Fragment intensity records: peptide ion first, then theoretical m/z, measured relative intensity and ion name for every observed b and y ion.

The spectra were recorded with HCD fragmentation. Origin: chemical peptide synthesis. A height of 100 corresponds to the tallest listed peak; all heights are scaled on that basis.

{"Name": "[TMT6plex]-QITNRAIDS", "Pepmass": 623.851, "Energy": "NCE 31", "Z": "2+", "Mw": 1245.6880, "Mz": [221.077, 358.229, 421.756, 457.274, 471.313, 513.817, 571.330, 686.403, 776.390, 889.474], "height": [2, 9, 8, 4, 4, 8, 100, 2, 3, 5], "ann": ["y2", "b1", "b5²⁺", "b6²⁺", "b2", "b7²⁺", "b8²⁺", "b4", "y7", "y8"]}

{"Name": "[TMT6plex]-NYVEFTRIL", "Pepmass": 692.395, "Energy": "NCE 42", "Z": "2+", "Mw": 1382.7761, "Mz": [132.102, 245.186, 344.213, 401.287, 502.335, 507.276, 570.306, 606.345, 626.848, 649.403, 735.387, 778.446, 877.514, 882.456, 983.504, 1040.578], "height": [4, 10, 75, 12, 9, 85, 28, 66, 3, 30, 100, 12, 12, 26, 14, 12], "ann": ["y1", "y2", "b1", "y3", "y4", "b2", "b7²⁺", "b3", "b8²⁺", "y5", "b4", "y6", "y7", "b5", "b6", "y8"]}

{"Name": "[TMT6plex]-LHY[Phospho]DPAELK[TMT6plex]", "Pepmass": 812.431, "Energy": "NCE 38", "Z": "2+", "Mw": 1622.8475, "Mz": [343.254, 376.276, 480.313, 489.360, 618.402, 641.308, 689.440, 723.343, 786.492, 838.370, 901.519, 1006.460, 1135.502, 1144.549, 1248.586, 1281.608], "height": [53, 47, 33, 29, 14, 8, 6, 10, 100, 63, 11, 4, 12, 6, 4, 6], "ann": ["b1", "y1", "b2", "y2", "y3", "y8²⁺", "y4", "b3", "y5", "b4", "y6", "b6", "b7", "y7", "b8", "y8"]}

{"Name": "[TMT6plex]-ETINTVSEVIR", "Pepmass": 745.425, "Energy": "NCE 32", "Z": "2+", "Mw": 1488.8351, "Mz": [175.119, 288.203, 359.213, 387.271, 460.260, 516.314, 573.345, 603.346, 687.387, 702.414, 788.435, 803.462, 887.504, 917.505, 974.536, 1030.589, 1103.578, 1131.637, 1202.647, 1315.731], "height": [94, 11, 56, 31, 37, 5, 30, 19, 34, 19, 54, 25, 49, 51, 25, 37, 74, 100, 57, 46], "ann": ["y1", "y2", "b1", "y3", "b2", "y4", "b3", "y5", "b4", "y6", "b5", "y7", "b6", "y8", "b7", "y9", "b8", "y10", "b9", "b10"]}

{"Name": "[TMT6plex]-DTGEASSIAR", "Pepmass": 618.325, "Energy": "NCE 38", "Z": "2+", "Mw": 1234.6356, "Mz": [175.119, 246.156, 345.197, 359.240, 446.245, 503.266, 533.304, 632.309, 703.346, 733.384, 790.378, 877.410, 891.453, 990.494, 1061.531], "height": [100, 12, 92, 5, 9, 7, 5, 31, 21, 3, 30, 44, 76, 18, 17], "ann": ["y1", "y2", "b1", "y3", "b2", "b3", "y5", "b4", "b5", "y7", "b6", "b7", "y9", "b8", "b9"]}

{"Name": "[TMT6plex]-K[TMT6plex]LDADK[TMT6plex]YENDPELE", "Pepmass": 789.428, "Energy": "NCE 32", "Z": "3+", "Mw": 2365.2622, "Mz": [148.060, 261.145, 294.218, 350.760, 408.273, 487.240, 501.305, 587.428, 679.934, 761.466, 815.539, 825.987, 883.009, 940.522, 1001.603, 1053.570], "height": [17, 28, 7, 3, 65, 21, 31, 7, 10, 7, 14, 21, 17, 100, 14, 45], "ann": ["y1", "y2", "b1²⁺", "b2²⁺", "b3²⁺", "y4", "b5²⁺", "b1", "b6²⁺", "b7²⁺", "b3", "b8²⁺", "b9²⁺", "b10²⁺", "b5", "b12²⁺"]}

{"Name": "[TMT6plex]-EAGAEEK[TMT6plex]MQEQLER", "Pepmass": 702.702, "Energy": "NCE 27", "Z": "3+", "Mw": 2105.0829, "Mz": [175.119, 304.162, 359.213, 417.246, 430.250, 545.304, 558.308, 587.329, 645.856, 652.850, 674.347, 687.351, 710.377, 716.879, 774.898, 781.400, 802.405, 838.927, 845.430, 874.446, 901.972, 966.493], "height": [100, 6, 34, 3, 14, 34, 7, 43, 47, 34, 10, 40, 53, 41, 6, 66, 8, 18, 37, 42, 17, 66], "ann": ["y1", "y2", "b1", "y3", "b2", "y4", "b4", "b7²⁺", "y8²⁺", "b8²⁺", "y5", "b5", "y9²⁺", "b9²⁺", "y10²⁺", "b10²⁺", "y6", "y12²⁺", "b11²⁺", "y13²⁺", "b12²⁺", "b13²⁺"]}

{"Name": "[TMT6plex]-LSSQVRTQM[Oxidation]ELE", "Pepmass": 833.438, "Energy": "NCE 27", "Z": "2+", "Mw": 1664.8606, "Mz": [148.060, 261.145, 343.254, 430.286, 450.777, 501.301, 517.318, 537.222, 565.330, 638.848, 645.377, 703.369, 744.445, 759.911, 900.546, 922.430, 1001.594, 1021.498, 1149.557, 1236.589, 1323.621], "height": [2, 3, 28, 8, 3, 3, 4, 3, 8, 8, 8, 54, 15, 100, 6, 6, 3, 4, 3, 8, 29], "ann": ["y1", "y2", "b1", "b2", "b6²⁺", "b7²⁺", "b3", "y4", "b8²⁺", "b9²⁺", "b4", "b10²⁺", "b5", "b11²⁺", "b6", "y7", "b7", "y8", "y9", "y10", "y11"]}

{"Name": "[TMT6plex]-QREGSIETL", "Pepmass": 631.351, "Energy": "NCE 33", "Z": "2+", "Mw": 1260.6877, "Mz": [132.102, 233.150, 350.701, 358.229, 362.192, 394.217, 450.759, 514.330, 515.280, 565.804, 643.372, 787.426, 900.510, 904.473, 1029.553, 1130.600], "height": [12, 35, 3, 4, 2, 10, 11, 3, 100, 64, 2, 2, 4, 2, 10, 1], "ann": ["y1", "y2", "b4²⁺", "b1", "y3", "b5²⁺", "b6²⁺", "b2", "b7²⁺", "b8²⁺", "b3", "b5", "b6", "y8", "b7", "b8"]}

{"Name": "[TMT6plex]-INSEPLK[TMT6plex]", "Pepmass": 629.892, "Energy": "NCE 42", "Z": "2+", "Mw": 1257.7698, "Mz": [343.254, 376.276, 457.297, 489.360, 544.329, 586.413, 673.372, 715.455, 770.425, 802.487, 883.509, 916.530], "height": [37, 63, 27, 9, 22, 100, 49, 7, 8, 10, 6, 17], "ann": ["b1", "y1", "b2", "y2", "b3", "y3", "b4", "y4", "b5", "y5", "b6", "y6"]}

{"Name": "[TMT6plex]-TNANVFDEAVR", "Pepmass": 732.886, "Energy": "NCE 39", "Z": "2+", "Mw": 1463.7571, "Mz": [175.119, 274.187, 331.218, 345.224, 445.261, 474.267, 516.298, 589.294, 630.341, 729.409, 736.362, 835.431, 876.478, 949.474, 991.505, 1020.511, 1120.547, 1134.554, 1191.584, 1290.653], "height": [62, 5, 21, 36, 19, 100, 16, 8, 52, 46, 9, 8, 12, 10, 37, 8, 16, 13, 14, 9], "ann": ["y1", "y2", "b1", "y3", "b2", "y4", "b3", "y5", "b4", "b5", "y6", "y7", "b6", "y8", "b7", "y9", "b8", "y10", "b9", "b10"]}

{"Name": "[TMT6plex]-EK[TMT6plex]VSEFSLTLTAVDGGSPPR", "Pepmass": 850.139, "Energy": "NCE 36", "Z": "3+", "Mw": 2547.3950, "Mz": [175.119, 272.172, 358.739, 359.213, 369.224, 408.273, 451.789, 513.278, 516.310, 570.299, 589.845, 633.361, 685.326, 689.903, 716.471, 740.427, 784.395, 796.969, 847.492, 855.432, 883.011, 956.480, 990.059, 1031.614, 1069.564, 1090.596, 1095.602, 1170.611, 1178.682, 1187.649, 1265.714, 1283.695, 1370.727, 1378.798, 1479.846, 1517.796], "height": [12, 3, 5, 8, 18, 5, 8, 3, 43, 87, 38, 100, 38, 55, 2, 82, 33, 33, 16, 48, 7, 67, 7, 10, 32, 3, 4, 44, 10, 7, 12, 10, 13, 8, 4, 5], "ann": ["y1", "y2", "b2²⁺", "b1", "y3", "b3²⁺", "b4²⁺", "y5", "b5²⁺", "y6", "b6²⁺", "b7²⁺", "y7", "b8²⁺", "b2", "b9²⁺", "y8", "b10²⁺", "b11²⁺", "y9", "b12²⁺", "y10", "b14²⁺", "b5", "y11", "b17²⁺", "y19²⁺", "y12", "b6", "b19²⁺", "b7", "y13", "y14", "b8", "b9", "y15"]}

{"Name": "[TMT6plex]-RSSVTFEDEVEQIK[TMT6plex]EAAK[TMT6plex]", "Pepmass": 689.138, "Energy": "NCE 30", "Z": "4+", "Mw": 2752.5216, "Mz": [193.639, 237.155, 280.671, 330.206, 376.276, 380.729, 386.271, 447.313, 454.264, 502.829, 518.350, 518.785, 559.371, 576.298, 623.400, 640.820, 647.393, 659.404, 687.922, 703.053, 737.456, 746.067, 754.875, 760.451, 769.746, 801.977, 818.904, 859.490, 875.446, 907.520, 924.012, 997.546, 1004.650, 1036.562, 1048.070, 1054.075, 1151.589, 1280.632, 1379.700, 1508.743], "height": [2, 2, 5, 4, 21, 17, 3, 32, 17, 63, 27, 42, 40, 100, 53, 87, 33, 5, 96, 18, 55, 18, 39, 8, 12, 48, 33, 44, 11, 6, 23, 10, 5, 6, 5, 3, 11, 15, 5, 5], "ann": ["b1²⁺", "b2²⁺", "b3²⁺", "b4²⁺", "y1", "b5²⁺", "b1", "y2", "b6²⁺", "y5²⁺", "y3", "b7²⁺", "y6²⁺", "b8²⁺", "y7²⁺", "b9²⁺", "y4", "b4", "y8²⁺", "b14³⁺", "y9²⁺", "b15³⁺", "b11²⁺", "b5", "b16³⁺", "y10²⁺", "b12²⁺", "y11²⁺", "b13²⁺", "b6", "y12²⁺", "y13²⁺", "y5", "b7", "y14²⁺", "b14²⁺", "b8", "b9", "b10", "b11"]}

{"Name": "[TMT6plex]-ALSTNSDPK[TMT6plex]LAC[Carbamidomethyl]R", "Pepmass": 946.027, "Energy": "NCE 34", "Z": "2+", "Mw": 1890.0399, "Mz": [175.119, 301.207, 335.150, 406.187, 414.291, 487.294, 501.323, 519.271, 602.371, 686.895, 716.414, 739.385, 778.956, 795.927, 803.446, 858.971, 918.473, 973.581, 1088.608, 1175.640, 1390.731, 1477.763, 1590.847, 1716.935], "height": [6, 20, 1, 3, 13, 22, 7, 2, 8, 1, 4, 1, 2, 2, 3, 2, 75, 100, 1, 1, 1, 3, 1, 1], "ann": ["y1", "b1", "y2", "y3", "b2", "y6²⁺", "b3", "y4", "b4", "b9²⁺", "b5", "y11²⁺", "b11²⁺", "y12²⁺", "b6", "b12²⁺", "b7", "y6", "y7", "y8", "y10", "y11", "y12", "b12"]}